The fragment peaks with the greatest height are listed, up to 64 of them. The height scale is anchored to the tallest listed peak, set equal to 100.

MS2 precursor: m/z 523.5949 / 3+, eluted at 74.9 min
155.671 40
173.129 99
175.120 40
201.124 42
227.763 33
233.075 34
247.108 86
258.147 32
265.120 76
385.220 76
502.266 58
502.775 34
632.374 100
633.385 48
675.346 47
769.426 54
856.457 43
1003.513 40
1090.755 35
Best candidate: EYSSVFSHGVSITR
Certainty: strong
Modified residues: none; Theoretical neutral mass: 1567.7631 Da; Error: -0.1 ppm; Share of listed intensity explained: 62%; Bonds covered: 5 of 13; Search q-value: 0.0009; Residues whose order the peaks leave open: E1-V5, G9-T13
Peak assignments:
155.671 40 unknown
173.129 99 int. SI-CO
175.120 40 y1
201.124 42 int. SI
227.763 33 unknown
233.075 34 unknown
247.108 86 unknown
258.147 32 unknown
265.120 76 a2
385.220 76 y7²⁺
502.266 58 y9²⁺
502.775 34 unknown
632.374 100 y6
633.385 48 unknown
675.346 47 unknown
769.426 54 y7
856.457 43 y8
1003.513 40 y9
1090.755 35 unknown

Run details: Species: Mus musculus. Digestion: trypsin. Spectra were recorded on Orbitrap Exploris 480 using HCD fragmentation.